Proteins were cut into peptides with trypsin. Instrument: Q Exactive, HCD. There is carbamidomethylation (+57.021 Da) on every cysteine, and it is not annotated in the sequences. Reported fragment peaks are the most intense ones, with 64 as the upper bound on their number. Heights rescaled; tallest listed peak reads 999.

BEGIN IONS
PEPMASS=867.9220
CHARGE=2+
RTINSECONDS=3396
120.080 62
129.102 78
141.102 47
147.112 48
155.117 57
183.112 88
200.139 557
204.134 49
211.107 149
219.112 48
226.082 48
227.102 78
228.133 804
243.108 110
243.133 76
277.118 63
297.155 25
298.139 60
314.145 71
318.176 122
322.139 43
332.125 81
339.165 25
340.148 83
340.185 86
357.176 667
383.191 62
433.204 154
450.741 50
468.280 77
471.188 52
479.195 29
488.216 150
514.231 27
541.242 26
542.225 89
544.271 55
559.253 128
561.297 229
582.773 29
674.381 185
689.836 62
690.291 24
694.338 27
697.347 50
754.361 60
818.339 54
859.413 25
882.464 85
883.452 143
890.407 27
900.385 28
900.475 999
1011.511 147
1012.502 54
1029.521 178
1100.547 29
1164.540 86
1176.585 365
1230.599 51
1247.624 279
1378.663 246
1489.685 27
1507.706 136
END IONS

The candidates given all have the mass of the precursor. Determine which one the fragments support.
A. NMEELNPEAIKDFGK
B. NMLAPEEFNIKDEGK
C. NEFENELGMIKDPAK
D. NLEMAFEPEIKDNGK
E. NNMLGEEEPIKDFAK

D. b and y ions matched to peaks: 2 for A, 2 for B, 1 for C, 19 for D and 1 for E.

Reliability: 99%
Annotation:
imm. F: 120.080
y1-H2O: 129.102
y1: 147.112
a2: 200.139
y2: 204.134
b2-NH3: 211.107
AF internal: 219.112
EP internal: 227.102
b2: 228.133
LE internal: 243.133
FE internal: 277.118
y3: 318.176
EMA internal: 332.125
b3-H2O: 339.165
b3-NH3: 340.148
PEI internal: 340.185
b3: 357.176
y4: 433.204
y8++: 450.741
PEIK internal: 468.280
b4-NH3: 471.188
EMAF internal: 479.195
b4: 488.216
b5-H2O: 541.242
b5-NH3: 542.225
y5-NH3: 544.271
b5: 559.253
y5: 561.297
y6: 674.381
y12++: 689.836
PEIKDN internal: 697.347
y13++: 754.361
b7-NH3: 818.339
p-NH3++: 859.413
y8-H2O: 882.464
y8-NH3: 883.452
y8: 900.475
y9-H2O: 1011.511
y9: 1029.521
y10: 1176.585
y11-NH3: 1230.599
y11: 1247.624
y12: 1378.663
y13-H2O: 1489.685
y13: 1507.706